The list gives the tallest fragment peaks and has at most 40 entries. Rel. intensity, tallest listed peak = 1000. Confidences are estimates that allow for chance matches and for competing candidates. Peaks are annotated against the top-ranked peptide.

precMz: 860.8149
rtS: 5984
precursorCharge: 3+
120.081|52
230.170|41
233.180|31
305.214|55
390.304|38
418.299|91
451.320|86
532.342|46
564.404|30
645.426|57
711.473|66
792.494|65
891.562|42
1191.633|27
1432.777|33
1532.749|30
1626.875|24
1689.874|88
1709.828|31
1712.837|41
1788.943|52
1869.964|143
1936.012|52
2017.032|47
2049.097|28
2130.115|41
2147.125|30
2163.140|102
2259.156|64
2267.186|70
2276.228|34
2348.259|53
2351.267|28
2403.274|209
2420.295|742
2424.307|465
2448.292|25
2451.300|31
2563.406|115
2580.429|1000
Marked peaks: no ion series assigned
First choice: none found

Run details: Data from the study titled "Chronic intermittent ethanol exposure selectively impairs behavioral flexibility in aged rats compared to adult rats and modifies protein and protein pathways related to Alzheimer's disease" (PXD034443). Sampled organism(s): Rattus norvegicus. Sample details: material: hippocampus; time: aged (70 weeks old at start); tmt mix: ethanol gavage and water gavage rats; fraction: 15. Digestion: trypsin. Tandem mass spectra were obtained on Q Exactive HF.